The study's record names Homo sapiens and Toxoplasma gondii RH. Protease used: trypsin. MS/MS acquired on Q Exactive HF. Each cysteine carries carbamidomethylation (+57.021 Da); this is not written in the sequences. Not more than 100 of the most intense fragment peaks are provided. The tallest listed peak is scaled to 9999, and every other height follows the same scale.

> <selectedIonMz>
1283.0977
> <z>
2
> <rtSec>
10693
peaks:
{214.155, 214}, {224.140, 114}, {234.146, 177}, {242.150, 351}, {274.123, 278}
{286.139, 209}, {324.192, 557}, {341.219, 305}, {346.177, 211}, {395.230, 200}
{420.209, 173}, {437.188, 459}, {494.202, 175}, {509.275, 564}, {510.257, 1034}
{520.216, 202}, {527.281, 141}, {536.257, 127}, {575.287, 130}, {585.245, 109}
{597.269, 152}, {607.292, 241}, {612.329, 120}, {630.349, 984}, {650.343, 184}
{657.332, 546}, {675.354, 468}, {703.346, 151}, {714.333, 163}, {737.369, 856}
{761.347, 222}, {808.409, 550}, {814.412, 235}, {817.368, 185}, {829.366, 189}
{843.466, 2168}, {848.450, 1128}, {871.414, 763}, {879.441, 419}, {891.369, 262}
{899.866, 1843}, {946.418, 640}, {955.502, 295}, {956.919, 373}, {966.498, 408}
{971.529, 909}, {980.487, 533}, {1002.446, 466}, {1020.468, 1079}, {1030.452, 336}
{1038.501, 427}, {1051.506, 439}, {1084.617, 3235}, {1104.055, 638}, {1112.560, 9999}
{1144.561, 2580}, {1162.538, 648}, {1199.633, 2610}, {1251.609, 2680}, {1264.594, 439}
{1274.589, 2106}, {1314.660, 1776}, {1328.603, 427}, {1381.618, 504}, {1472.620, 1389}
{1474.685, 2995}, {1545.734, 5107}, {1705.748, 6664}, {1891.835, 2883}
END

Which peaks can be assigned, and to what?
234.146 (y2) | 420.209 (y4) | 630.349 (y6) | 843.466 (y8) | 971.529 (y9) | 1084.617 (y10) | 1199.633 (y11) | 1314.660 (y12) | 1474.685 (y13) | 1545.734 (y14) | 1705.748 (y15) | 1891.835 (y16) | 946.418 (y16++) | 1162.538 (y20++) | 242.150 (b2) | 341.219 (b3) | 527.281 (b5) | 1020.468 (b8) | 612.329 (y6-H2O) | 224.140 (b2-H2O) | 324.192 (b3-NH3) | 395.230 (b4-NH3) | 509.275 (b5-H2O) | 510.257 (b5-NH3) | 657.332 (b6-NH3) | 1002.446 (b8-H2O) | 214.155 (a2) | 1274.589 (precursor-NH3++) | 286.139 (VAD internal) | 520.216 (ADFW internal)

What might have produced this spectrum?
QLVADFWCACDDIQGRPIADSK
Posterior probability: 0.99
Not ruled out: none in contention
Apparently also in the isolation window: LCYVALDFEQEM(+15.99)ATAASSSSLEK/2 at m/z 1283.60, with 274.123 (b2) | 437.188 (b3) | 536.257 (b4) | 607.292 (b5) | 737.369 (y7) | 808.409 (y8) | 879.441 (y9) | 980.487 (y10)